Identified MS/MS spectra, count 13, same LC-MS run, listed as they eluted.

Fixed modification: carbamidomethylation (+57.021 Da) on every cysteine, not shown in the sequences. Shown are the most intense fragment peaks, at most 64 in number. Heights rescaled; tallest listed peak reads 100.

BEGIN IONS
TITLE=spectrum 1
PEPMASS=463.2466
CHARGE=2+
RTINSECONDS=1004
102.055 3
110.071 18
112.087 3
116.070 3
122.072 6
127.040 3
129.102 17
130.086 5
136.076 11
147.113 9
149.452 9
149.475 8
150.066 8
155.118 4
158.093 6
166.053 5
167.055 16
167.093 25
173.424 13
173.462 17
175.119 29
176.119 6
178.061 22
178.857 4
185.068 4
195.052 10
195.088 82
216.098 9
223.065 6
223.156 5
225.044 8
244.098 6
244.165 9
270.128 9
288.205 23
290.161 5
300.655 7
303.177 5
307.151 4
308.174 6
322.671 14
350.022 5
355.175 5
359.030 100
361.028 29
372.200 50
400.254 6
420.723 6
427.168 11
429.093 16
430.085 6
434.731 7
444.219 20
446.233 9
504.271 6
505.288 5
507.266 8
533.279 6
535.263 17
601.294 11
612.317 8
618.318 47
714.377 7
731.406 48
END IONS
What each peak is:
- 102.055: imm(E)
- 110.071: imm(H)
- 112.087: imm(R-NH3)
- 158.093: y1-NH3
- 167.093: a2
- 175.119: y1
- 195.088: b2
- 288.205: y2
- 290.161: b3-H2O
- 300.655: y5-H2O^2+
- 308.174: b3
- 434.731: y7^2+
- 504.271: y4
- 601.294: y5-NH3
- 618.318: y5
- 714.377: y6-NH3
- 731.406: y6
Putative peptide: GHINSEIR, confident
Modifications: none | Formula: C38H64N14O13 | Monoisotopic mass: 924.4777 Da | Intensity explained: 37% | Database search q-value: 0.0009 | Taxon: Fusobacterium nucleatum | Stretches of unproven order: S5-E6

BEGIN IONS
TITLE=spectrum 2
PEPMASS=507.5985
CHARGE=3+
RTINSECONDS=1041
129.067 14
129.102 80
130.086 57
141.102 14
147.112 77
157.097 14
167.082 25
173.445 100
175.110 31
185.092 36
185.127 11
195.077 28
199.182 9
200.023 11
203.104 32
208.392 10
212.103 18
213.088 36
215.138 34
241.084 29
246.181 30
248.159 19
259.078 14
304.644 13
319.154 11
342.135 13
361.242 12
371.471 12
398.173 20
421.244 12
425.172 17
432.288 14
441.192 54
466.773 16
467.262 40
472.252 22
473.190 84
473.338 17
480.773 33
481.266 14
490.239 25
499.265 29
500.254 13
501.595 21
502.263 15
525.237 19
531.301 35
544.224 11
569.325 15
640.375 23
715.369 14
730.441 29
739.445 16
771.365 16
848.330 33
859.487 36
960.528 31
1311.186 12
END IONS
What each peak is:
- 129.102: y1-H2O
- 130.086: y1-NH3
- 147.112: y1
- 241.084: b2-NH3
- 246.181: y2
- 342.135: b3-NH3
- 421.244: y7-H2O^2+
- 472.252: y8-NH3^2+
- 473.338: y4
- 480.773: y8^2+
- 501.595: p-H2O^3+
- 531.301: y9^2+
- 544.224: b5-NH3
- 730.441: y6
- 859.487: y7
- 960.528: y8
Putative peptide: QETTTTEEQKVVK, confident
Modifications: none | Formula: C63H109N17O26 | Monoisotopic mass: 1519.7730 Da | Intensity explained: 35% | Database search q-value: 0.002 | Taxon: Fusobacterium nucleatum | Stretches of unproven order: Q1-T4, E8-Q9, K10-V11

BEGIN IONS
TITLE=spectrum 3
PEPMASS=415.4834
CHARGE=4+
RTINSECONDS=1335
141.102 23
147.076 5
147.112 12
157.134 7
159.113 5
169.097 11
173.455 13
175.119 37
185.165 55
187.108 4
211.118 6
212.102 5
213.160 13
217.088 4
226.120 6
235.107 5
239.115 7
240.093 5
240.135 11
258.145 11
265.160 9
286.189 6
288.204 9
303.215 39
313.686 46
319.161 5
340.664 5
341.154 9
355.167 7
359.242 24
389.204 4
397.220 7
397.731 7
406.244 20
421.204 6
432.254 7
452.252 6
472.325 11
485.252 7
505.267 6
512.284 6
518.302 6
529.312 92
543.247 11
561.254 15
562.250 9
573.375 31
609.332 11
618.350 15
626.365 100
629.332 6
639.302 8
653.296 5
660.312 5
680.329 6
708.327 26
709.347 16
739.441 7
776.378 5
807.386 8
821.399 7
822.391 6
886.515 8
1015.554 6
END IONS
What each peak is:
- 159.113: internal-VS-CO
- 169.097: internal-VS-H2O
- 175.119: y1
- 185.165: a2
- 187.108: internal-VS
- 213.160: b2
- 240.135: internal-EK-H2O
- 258.145: internal-EK
- 265.160: y4^2+
- 286.189: y2-NH3
- 303.215: y2
- 313.686: y5^2+
- 432.254: y3
- 452.252: internal-PPEK
- 512.284: y4-NH3
- 529.312: y4
- 609.332: y5-NH3
- 626.365: y5
- 739.441: y6
- 886.515: y7
- 1015.554: y8
Putative peptide: LVSSEKEFLPPEKR, confident
Modifications: none | Formula: C75H123N19O23 | Monoisotopic mass: 1657.9039 Da | Intensity explained: 54% | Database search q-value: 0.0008 | Taxon: Fusobacterium nucleatum | Stretches of unproven order: L1-V2, S3-K6

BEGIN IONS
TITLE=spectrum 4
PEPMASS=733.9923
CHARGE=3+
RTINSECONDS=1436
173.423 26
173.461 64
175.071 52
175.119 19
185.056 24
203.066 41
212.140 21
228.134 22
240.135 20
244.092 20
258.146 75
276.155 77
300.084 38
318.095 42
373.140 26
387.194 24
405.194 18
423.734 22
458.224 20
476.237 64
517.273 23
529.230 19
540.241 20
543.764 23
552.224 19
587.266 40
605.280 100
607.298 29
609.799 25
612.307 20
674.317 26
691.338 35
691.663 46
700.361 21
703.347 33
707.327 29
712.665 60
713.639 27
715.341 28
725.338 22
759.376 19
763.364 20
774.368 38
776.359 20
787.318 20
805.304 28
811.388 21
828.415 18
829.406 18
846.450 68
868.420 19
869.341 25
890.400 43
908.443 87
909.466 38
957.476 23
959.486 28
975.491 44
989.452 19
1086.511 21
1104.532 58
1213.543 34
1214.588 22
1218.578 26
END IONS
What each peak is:
- 175.071: a2
- 185.056: b2-H2O
- 203.066: b2
- 228.134: internal-LN
- 244.092: internal-NE
- 258.146: y2-H2O
- 276.155: y2
- 300.084: b3-H2O
- 318.095: b3
- 387.194: y3-H2O
- 405.194: y3
- 423.734: y7^2+
- 458.224: y4-H2O
- 476.237: y4
- 543.764: y9-H2O^2+
- 587.266: y5-H2O
- 605.280: y5
- 609.799: y10^2+
- 805.304: b7-CH4SO
- 846.450: y7
- 868.420: y14^2+
- 957.476: y8-H2O
- 975.491: y8
- 1086.511: y9-H2O
- 1104.532: y9
- 1218.578: y10
Putative peptide: DSDM[Oxidation]KEM[Oxidation]LNEELKEAEEK, confident
Modifications: oxidation on M4 and oxidation on M7 | Formula: C88H146N22O39S2 | Monoisotopic mass: 2198.9559 Da | Intensity explained: 48% | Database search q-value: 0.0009 | Taxon: Fusobacterium nucleatum | Stretches of unproven order: D1-S2, K5-L8, L12-K13, E17-K18

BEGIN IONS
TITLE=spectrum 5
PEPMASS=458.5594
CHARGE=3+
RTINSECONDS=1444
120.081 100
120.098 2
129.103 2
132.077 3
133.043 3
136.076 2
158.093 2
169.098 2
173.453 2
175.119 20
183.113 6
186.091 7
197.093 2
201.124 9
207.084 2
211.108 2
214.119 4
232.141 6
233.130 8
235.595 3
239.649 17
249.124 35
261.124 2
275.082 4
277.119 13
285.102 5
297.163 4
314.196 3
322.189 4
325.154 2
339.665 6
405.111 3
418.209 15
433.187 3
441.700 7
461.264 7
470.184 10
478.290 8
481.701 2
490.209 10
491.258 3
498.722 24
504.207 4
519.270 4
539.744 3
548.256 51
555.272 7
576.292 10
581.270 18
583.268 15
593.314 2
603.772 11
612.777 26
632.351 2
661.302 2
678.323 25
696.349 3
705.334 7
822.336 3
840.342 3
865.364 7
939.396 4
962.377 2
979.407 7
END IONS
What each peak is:
- 136.076: imm(Y)
- 158.093: y1-NH3
- 175.119: y1
- 207.084: b3^2+
- 232.141: y2
- 235.595: b4^2+
- 285.102: b2
- 339.665: y6^2+
- 418.209: y4
- 470.184: b4
- 504.207: internal-PYGEG
- 519.270: b5-CH4SO
- 555.272: a5
- 581.270: y5
- 583.268: b5
- 632.351: b6-CH4SO
- 661.302: y6-NH3
- 678.323: y6
- 696.349: b6
Putative peptide: HM[Oxidation]QGLLPYGEGR, confident
Modifications: oxidation on M2 | Formula: C59H92N18O18S | Monoisotopic mass: 1372.6558 Da | Intensity explained: 26% | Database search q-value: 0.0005 | Taxon: Fusobacterium nucleatum | Stretches of unproven order: H1-M2, G9-E10

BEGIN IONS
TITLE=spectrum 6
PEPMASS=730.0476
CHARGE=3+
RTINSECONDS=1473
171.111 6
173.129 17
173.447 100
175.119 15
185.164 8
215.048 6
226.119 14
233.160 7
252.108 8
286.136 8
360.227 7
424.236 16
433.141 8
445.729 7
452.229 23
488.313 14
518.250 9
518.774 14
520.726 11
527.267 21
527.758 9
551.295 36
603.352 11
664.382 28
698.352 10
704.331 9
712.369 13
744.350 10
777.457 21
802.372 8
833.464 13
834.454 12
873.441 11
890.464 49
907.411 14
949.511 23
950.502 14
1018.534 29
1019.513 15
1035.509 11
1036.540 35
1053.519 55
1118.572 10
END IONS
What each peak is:
- 173.129: a2
- 252.108: internal-NH
- 360.227: y3
- 445.729: y8^2+
- 452.229: b4
- 488.313: y4
- 518.250: y9-H2O^2+
- 518.774: b10^2+
- 527.267: y9^2+
- 551.295: b5
- 603.352: y5
- 664.382: b6
- 777.457: b7
- 873.441: y8-NH3
- 890.464: y8
- 949.511: b9
- 1018.534: b10-H2O
- 1019.513: b10-NH3
- 1035.509: y9-H2O
- 1036.540: b10
- 1053.519: y9
- 1118.572: b11-NH3
Putative peptide: SINHVILGDSVYGTEDKNVK, confident
Modifications: none | Formula: C95H154N26O33 | Monoisotopic mass: 2187.1172 Da | Intensity explained: 59% | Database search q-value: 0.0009 | Taxon: Fusobacterium nucleatum | Stretches of unproven order: S1-H4, G8-D9, G13-E15, N18-K20

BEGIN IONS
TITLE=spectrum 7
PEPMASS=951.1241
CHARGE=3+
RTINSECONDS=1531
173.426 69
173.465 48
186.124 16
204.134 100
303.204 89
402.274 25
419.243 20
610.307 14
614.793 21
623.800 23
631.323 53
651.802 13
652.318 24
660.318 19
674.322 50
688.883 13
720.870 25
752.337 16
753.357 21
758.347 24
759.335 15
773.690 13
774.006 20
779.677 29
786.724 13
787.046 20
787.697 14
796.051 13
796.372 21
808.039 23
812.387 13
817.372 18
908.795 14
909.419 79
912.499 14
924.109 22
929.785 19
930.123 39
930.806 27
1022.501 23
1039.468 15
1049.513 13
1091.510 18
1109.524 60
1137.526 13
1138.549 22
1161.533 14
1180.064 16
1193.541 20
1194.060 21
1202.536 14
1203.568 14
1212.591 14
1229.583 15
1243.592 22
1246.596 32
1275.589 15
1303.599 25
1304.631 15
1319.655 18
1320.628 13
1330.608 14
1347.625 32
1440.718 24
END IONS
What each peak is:
- 186.124: y2-H2O
- 204.134: y2
- 303.204: y3
- 402.274: y4
- 419.243: b3
- 614.793: b10-H2O^2+
- 623.800: b10^2+
- 631.323: b5
- 674.322: b11^2+
- 796.372: b13^2+
- 909.419: b7
- 1022.501: b8
- 1091.510: b9-H2O
- 1109.524: b9
- 1229.583: b10-NH3
- 1246.596: b10
- 1330.608: b11-NH3
- 1347.625: b11
Putative peptide: VYRPDYDISHTPM[Oxidation]FHQM[Oxidation]EGLVVGK, probable
Modifications: oxidation on M13 and oxidation on M17 | Formula: C127H191N33O38S2 | Monoisotopic mass: 2850.3469 Da | Intensity explained: 43% | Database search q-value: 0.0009 | Taxon: Fusobacterium nucleatum | Stretches of unproven order: V1-R3, P4-D5, Y6-D7, P12-M13, F14-L20, G23-K24

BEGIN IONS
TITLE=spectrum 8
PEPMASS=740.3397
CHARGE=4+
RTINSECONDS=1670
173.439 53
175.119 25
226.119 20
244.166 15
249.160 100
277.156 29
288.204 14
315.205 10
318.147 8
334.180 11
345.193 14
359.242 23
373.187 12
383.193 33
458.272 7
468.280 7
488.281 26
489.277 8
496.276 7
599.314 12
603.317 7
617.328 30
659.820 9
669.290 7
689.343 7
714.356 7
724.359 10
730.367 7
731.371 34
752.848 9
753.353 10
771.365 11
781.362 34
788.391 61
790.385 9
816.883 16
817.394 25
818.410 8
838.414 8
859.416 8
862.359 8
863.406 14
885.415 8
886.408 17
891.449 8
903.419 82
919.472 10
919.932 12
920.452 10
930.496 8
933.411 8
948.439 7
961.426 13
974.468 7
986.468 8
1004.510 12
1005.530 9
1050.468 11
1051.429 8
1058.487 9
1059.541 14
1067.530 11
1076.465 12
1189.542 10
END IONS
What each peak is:
- 175.119: y1
- 226.119: internal-GPA
- 249.160: a2
- 277.156: b2
- 288.204: y2
- 334.180: b3
- 359.242: y3
- 373.187: internal-GPAF
- 488.281: y4
- 599.314: y5-H2O
- 617.328: y5
- 731.371: y6
- 771.365: y7-NH3
- 788.391: y7
- 817.394: b16-H2O^2+
- 885.415: y8-H2O
- 903.419: y8
- 1050.468: y9
Putative peptide: YLGPAFIDVHTHGADGADAM[Oxidation]DGNEEALR, probable
Modifications: oxidation on M20 | Formula: C126H188N36O45S | Monoisotopic mass: 2957.3250 Da | Intensity explained: 50% | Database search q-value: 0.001 | Taxon: Fusobacterium nucleatum | Stretches of unproven order: Y1-L2, P4-A19

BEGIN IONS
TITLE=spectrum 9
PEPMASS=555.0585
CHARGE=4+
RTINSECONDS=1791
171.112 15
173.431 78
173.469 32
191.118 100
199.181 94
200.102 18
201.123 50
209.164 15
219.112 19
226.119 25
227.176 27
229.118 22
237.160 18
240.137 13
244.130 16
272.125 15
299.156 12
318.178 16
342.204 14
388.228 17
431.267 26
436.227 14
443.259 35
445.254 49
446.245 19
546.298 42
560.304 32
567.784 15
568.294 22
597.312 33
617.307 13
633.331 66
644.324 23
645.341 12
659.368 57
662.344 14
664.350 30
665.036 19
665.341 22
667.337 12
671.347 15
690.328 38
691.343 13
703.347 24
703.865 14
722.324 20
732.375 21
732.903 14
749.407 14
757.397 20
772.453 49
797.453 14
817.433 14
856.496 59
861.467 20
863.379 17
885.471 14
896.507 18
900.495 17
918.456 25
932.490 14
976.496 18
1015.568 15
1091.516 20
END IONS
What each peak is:
- 199.181: a2
- 200.102: internal-GAA
- 209.164: b2-H2O
- 227.176: b2
- 244.130: y2-NH3
- 272.125: internal-AAE
- 318.178: y3
- 431.267: y4
- 560.304: y5
- 645.341: y18^3+
- 659.368: y6
- 664.350: y19^3+
- 772.453: y7
- 885.471: b17-NH3^2+
- 1015.568: y9
Putative peptide: ILGAAAEKGYDLDKLVELGNK, probable
Modifications: none | Formula: C99H165N25O32 | Monoisotopic mass: 2216.2052 Da | Intensity explained: 26% | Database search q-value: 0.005 | Taxon: Fusobacterium nucleatum | Stretches of unproven order: A4-L12, D13-K14, G19-K21

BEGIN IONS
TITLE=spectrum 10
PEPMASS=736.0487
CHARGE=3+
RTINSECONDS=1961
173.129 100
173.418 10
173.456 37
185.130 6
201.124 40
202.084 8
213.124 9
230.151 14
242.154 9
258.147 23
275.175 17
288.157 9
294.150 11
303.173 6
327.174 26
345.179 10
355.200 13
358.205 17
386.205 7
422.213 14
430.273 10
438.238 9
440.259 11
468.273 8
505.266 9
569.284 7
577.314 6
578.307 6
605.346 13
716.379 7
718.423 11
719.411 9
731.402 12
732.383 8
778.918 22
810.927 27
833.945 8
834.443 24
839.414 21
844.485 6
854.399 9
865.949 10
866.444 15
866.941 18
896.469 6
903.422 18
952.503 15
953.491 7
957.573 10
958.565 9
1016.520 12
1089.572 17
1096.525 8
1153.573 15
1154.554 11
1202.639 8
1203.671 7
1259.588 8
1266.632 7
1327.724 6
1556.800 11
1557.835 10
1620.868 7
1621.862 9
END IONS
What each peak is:
- 173.129: a2
- 201.124: b2
- 230.151: y2-CH4SO
- 258.147: internal-LSG
- 288.157: b3
- 294.150: y2
- 327.174: b4-H2O
- 345.179: b4
- 355.200: internal-PSGI
- 386.205: internal-SGIQ
- 422.213: y4
- 440.259: b5-H2O
- 569.284: y5
- 605.346: internal-PSGILH
- 778.918: y15-CH4SO^2+
- 810.927: y15^2+
- 839.414: y8-CH4SO
- 865.949: y16-H2O^2+
- 866.444: y16-NH3^2+
- 866.941: y16-NH3^2+ iso1
- 903.422: y8
- 1153.573: y10
- 1202.639: y11-CH4SO
- 1266.632: y11
- 1620.868: b16-NH3
- 1621.862: b16-NH3 iso1
Putative peptide: SLSGIQPSGILHIGNYFGAM[Oxidation]K, probable
Modifications: oxidation on M20 | Formula: C99H156N26O29S | Monoisotopic mass: 2205.1252 Da | Intensity explained: 54% | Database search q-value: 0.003 | Taxon: Fusobacterium nucleatum | Stretches of unproven order: S1-L2, I5-Q6, P7-I10, H12-I13, G14-Y16, G18-A19, M20-K21

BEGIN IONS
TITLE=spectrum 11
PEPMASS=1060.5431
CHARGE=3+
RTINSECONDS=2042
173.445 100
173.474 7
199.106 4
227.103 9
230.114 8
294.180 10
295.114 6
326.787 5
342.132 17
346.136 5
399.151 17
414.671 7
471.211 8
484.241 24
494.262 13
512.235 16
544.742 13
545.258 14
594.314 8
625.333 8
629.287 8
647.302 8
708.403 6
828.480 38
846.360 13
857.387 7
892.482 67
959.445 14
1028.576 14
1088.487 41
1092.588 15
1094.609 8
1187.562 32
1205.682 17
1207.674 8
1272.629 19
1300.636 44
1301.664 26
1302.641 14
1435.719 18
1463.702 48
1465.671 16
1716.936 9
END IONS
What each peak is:
- 227.103: internal-PE
- 342.132: internal-PED
- 399.151: internal-PEDG
- 494.262: y4
- 512.235: internal-PEDGI
- 544.742: b9^2+
- 708.403: y6
- 828.480: y8-CH4SO
- 846.360: b7
- 892.482: y8
- 959.445: b8
- 1088.487: b9
- 1092.588: y10
- 1187.562: b10
- 1205.682: y11
- 1300.636: b11
- 1463.702: b12
Putative peptide: REEENSTLEVIYPEDGIISIPSTIM[Oxidation]TVK, probable
Modifications: oxidation on M25 | Formula: C138H227N33O50S | Monoisotopic mass: 3178.5955 Da | Intensity explained: 53% | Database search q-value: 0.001 | Taxon: Fusobacterium nucleatum | Stretches of unproven order: R1-T7, P13-I17, S19-I20, P21-S22, T23-I24, M25-K28

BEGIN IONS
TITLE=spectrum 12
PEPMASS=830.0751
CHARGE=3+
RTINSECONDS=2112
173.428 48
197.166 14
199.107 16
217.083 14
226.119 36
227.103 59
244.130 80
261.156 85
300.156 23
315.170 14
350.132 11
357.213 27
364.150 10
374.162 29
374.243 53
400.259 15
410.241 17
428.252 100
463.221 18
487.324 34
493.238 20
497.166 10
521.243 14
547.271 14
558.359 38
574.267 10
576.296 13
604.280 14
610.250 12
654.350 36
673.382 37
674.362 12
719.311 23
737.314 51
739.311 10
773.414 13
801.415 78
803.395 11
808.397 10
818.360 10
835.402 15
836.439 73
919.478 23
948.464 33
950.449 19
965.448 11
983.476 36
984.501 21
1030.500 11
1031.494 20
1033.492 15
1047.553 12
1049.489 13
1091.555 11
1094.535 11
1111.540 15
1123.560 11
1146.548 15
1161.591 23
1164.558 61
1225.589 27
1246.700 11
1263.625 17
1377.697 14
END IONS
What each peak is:
- 217.083: internal-TD
- 226.119: b2-H2O
- 227.103: b2-NH3
- 244.130: b2
- 261.156: y2
- 300.156: internal-DAL
- 315.170: b3
- 357.213: y3-NH3
- 364.150: internal-FTD
- 374.243: y3
- 400.259: a4
- 410.241: b4-H2O
- 428.252: b4
- 463.221: internal-FTDV
- 487.324: y4
- 521.243: internal-PEFF
- 547.271: y9-H2O^2+
- 558.359: y5
- 574.267: b10-NH3^2+
- 654.350: b6
- 673.382: y6
- 737.314: internal-PEFFTD
- 773.414: a7
- 801.415: b7
- 818.360: b14-NH3^2+
- 835.402: y14-H2O^2+
- 836.439: y7
- 948.464: b8
- 983.476: y8
- 1047.553: y9-CH4SO
- 1049.489: b18-NH3^2+
- 1094.535: y9-NH3
- 1111.540: y9
- 1146.548: b10-H2O
- 1161.591: y10-CH4SO
- 1164.558: b10
- 1225.589: y10
- 1263.625: b11
Putative peptide: KDALPEFFTDVNQM[Oxidation]YDALLNK, confident
Modifications: oxidation on M14 | Formula: C112H170N26O36S | Monoisotopic mass: 2487.1992 Da | Intensity explained: 75% | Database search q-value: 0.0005 | Taxon: Fusobacterium nucleatum | Stretches of unproven order: K1-D2, P5-E6, T9-D10, N20-K21

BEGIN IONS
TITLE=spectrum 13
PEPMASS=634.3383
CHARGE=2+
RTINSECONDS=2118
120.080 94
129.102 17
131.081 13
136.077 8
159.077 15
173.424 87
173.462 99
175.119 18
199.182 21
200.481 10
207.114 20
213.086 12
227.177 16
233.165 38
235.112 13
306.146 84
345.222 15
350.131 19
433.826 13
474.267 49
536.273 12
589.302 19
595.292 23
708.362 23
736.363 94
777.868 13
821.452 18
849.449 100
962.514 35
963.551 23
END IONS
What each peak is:
- 120.080: imm(F)
- 131.081: a2
- 159.077: b2
- 175.119: y1
- 199.182: internal-LI-CO
- 227.177: internal-LI
- 306.146: b3
- 345.222: y3
- 474.267: y4
- 589.302: y5
- 736.363: y6
- 849.449: y7
Putative peptide: SAFLIFDEGIR, confident
Modifications: none | Formula: C59H90N14O17 | Monoisotopic mass: 1266.6608 Da | Intensity explained: 53% | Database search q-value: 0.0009 | Taxon: Fusobacterium nucleatum | Stretches of unproven order: S1-A2, G9-I10

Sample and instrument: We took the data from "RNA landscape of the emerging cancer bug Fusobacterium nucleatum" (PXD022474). Sample from Fusobacterium nucleatum subsp. nucleatum ATCC 23726. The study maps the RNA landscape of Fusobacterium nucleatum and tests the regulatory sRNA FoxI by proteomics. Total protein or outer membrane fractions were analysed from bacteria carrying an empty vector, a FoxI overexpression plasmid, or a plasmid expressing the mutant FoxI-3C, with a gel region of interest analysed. Sample conditions: strain: ATCC 23726. The digest was prepared with trypsin. Fragmentation by HCD; spectra measured on Orbitrap Fusion.